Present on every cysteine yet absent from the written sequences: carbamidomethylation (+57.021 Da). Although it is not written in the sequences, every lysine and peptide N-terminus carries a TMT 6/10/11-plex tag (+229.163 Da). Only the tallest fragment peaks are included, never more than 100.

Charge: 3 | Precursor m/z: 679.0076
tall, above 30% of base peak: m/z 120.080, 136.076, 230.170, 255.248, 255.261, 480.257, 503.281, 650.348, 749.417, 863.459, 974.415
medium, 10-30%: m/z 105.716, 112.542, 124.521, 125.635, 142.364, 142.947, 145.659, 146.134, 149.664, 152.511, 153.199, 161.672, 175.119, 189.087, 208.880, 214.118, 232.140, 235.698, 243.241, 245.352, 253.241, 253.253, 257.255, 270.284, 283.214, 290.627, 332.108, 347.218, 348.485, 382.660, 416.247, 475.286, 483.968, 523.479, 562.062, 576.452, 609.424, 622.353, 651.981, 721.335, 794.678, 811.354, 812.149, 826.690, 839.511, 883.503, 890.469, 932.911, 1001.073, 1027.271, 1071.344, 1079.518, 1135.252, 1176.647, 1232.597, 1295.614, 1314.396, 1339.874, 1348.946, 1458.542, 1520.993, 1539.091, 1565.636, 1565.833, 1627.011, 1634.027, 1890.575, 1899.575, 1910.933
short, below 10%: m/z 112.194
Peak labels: 175.119 y1 +R, 232.140 y2 +G, 480.257 y4 +TF, 811.354 y7 +TDD, 974.415 y8 +Y, 416.247 b1 +W, 503.281 b2 +S, 650.348 b3 +F, 749.417 b4 +V, 863.459 b5 +N, 475.286 a2, 622.353 a3, 332.108 internal-TDD, 120.080 Imm-F, 136.076 Imm-Y, 230.170 cleaved tag
Likeliest peptide: WSFVNVVYTDDTFGR
Posterior probability: 0.99
Mods: only the fixed ones; Elemental formula: C92[13C]4H136N21[15N]O27; Precursor error: -2.0 ppm; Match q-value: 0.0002; Source protein: Receptor ligand binding region domain-containing protein (MGAL_10B066562, A0A8B6ECP3)

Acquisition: The biological material was derived from Mytilus galloprovincialis. Sample details: material: oocytes; multiplexed conditions: seawater control, DMSO 1.5 M, ethylene glycol 1.5 M, each cryoprotectant with flash freezing or monitored slow freezing; fraction: 7. Proteins were subjected to digestion with trypsin. Acquisition was done on LTQ Orbitrap Elite.